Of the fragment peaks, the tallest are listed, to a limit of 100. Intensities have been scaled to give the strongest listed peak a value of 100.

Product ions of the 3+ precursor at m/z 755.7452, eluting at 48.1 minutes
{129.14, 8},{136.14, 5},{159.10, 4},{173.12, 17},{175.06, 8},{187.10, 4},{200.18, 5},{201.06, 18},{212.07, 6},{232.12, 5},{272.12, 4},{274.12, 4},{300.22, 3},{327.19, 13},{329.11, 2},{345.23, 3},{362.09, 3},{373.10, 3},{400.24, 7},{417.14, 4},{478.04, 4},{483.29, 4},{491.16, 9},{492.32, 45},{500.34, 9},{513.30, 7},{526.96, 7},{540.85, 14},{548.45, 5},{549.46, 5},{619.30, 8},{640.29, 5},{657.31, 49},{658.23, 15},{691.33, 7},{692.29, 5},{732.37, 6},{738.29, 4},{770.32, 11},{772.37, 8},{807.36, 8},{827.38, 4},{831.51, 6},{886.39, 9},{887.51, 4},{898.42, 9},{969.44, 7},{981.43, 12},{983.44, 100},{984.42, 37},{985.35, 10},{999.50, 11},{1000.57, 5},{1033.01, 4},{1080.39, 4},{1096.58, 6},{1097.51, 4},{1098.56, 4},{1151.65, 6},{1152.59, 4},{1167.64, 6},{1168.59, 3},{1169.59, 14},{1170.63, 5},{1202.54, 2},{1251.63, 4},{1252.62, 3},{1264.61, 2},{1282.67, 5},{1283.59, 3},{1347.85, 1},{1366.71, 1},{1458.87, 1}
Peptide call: TVAQIKEGATVAIPNDPTNLGR
Certainty: very high
Other contenders: none
Mods: none; Molecular formula: C97H165N29O33; Monoisotopic mass: 2264.2125 Da; Share of listed intensity explained: 74%; Bond coverage: 17 of 21; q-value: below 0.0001; Observed mass: 2264.214 Da; Order taken from the database: T1-V2, K6-E7, P17-N19
Identified fragments: y1 at 175.06 | y2 at 232.12 | y3 at 345.23 | y6 at 657.31 | y6(2+) at 329.11 | y7 at 772.37 | y8 at 886.39 | y9 at 983.44 | y9(2+) at 492.32 | y10 at 1096.58 | y11 at 1167.64 | y20(2+) at 1033.01 | b2 at 201.06 | b3 at 272.12 | b4 at 400.24 | b5 at 513.30 | b7 at 770.32 | b8 at 827.38 | b9 at 898.42 | b10 at 999.50 | b10(2+) at 500.34 | b12 at 1169.59 | b13 at 1282.67 | y3-H2O at 327.19 | y6-NH3 at 640.29 | b10-H2O at 981.43 | b11-H2O(2+) at 540.85 | b12-H2O at 1151.65 | a2 or y3(2+) at 173.12 | y6 isotope at 658.23 | y8 isotope at 887.51 | y9 isotope at 984.42 | b10 isotope at 1000.57 | y10 isotope at 1097.51 | y11 isotope at 1168.59 | b12 isotope at 1170.63 | b13 isotope at 1283.59

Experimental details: Proteins were proteolysed with trypsin. Data were collected with HCD fragmentation on Orbitrap Fusion. Low-resolution MS/MS; allow 0.5 m/z on fragment masses.